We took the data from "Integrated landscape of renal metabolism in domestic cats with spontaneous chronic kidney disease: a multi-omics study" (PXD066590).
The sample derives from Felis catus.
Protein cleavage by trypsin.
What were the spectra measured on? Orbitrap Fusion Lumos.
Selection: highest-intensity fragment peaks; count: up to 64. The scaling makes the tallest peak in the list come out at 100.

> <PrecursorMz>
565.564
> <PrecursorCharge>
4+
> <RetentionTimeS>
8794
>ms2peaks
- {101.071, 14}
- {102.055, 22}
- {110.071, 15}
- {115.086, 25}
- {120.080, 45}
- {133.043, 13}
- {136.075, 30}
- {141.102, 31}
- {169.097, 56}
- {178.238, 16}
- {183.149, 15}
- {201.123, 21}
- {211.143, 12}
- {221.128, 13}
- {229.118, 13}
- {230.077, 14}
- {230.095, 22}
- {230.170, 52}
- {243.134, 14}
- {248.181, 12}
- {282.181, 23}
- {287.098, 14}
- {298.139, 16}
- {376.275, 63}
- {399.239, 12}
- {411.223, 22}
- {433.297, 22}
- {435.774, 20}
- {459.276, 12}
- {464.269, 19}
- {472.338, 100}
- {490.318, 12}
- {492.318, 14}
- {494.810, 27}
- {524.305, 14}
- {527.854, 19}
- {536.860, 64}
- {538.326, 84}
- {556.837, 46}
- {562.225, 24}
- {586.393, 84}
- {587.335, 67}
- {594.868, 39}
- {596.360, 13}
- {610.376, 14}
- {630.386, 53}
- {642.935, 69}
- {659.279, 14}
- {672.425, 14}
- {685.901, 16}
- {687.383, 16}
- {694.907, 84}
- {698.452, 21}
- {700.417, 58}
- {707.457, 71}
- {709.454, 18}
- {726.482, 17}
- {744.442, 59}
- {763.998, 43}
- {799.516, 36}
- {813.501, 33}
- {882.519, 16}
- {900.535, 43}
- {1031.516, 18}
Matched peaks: 376.28: y(1)+ +K[TMT6plex]; 726.48: y(4)+ +PRP; 494.81: y(6)++ +YV; 538.33: y(7)++ +S; 594.87: y(8)++ +L; 630.39: y(9)++ +A; 694.91: y(10)++ +E; 744.44: y(11)++ +V; 230.08: b(2)+ +ND; 287.10: b(3)+ +G; 562.23: b(5)+ +FQ; 659.28: b(6)+ +P; 709.45: y(4)-NH3+; 685.90: y(10)-H2O++; 101.07: Q immonium; 102.06: E immonium; 120.08: F immonium; 136.08: Y immonium; 230.17: tag ion
Sequence: NDGFQPLVEALSYVPRPK[TMT6plex] - near certain, 99%
Formula: C101[13C]4H164N25[15N]O29; Intensity explained: 34%; Backbone bonds with an ion: 12 of 17; Protein's organism: Felis catus; Observed mass: 2258.227 Da; Order taken from the database: N1-D2, F4-Q5, Y13-V14, P15-P17